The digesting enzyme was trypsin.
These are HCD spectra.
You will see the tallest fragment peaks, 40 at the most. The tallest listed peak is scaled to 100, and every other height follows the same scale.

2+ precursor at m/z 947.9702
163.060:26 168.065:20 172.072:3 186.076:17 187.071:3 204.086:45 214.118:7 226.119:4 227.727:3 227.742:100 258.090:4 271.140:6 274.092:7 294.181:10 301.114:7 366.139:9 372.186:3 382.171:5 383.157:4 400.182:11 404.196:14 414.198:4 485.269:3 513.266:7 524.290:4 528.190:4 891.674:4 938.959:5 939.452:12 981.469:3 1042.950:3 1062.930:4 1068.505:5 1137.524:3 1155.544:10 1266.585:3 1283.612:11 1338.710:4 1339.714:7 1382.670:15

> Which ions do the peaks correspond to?
- 294.181: y2
- 524.290: y4
- 1068.505: y9
- 1155.544: y10
- 1283.612: y11
- 1382.670: y12
- 214.118: b2
- 271.140: b3
- 400.182: b4
- 513.266: b5
- 1137.524: y10-H2O
- 1266.585: y11-NH3
- 382.171: b4-H2O
- 383.157: b4-NH3
- 372.186: a4
- 485.269: a5
- 938.959: precursor-H2O²⁺
- 939.452: precursor-NH3²⁺
- 301.114: NGE internal
- 414.198: NGEI internal

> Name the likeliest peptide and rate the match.
VNGEIVQSSNTNQMVFK
ID confidence: firm

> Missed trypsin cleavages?
No missed sites.

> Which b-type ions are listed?
b2, b3, b4 and b5.

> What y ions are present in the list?
y2, y4, y9, y10, y11 and y12.

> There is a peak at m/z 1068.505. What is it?
The signal at m/z 1068.505 is annotated y9: the last 9 residues (SNTNQMVFK), charge 1+.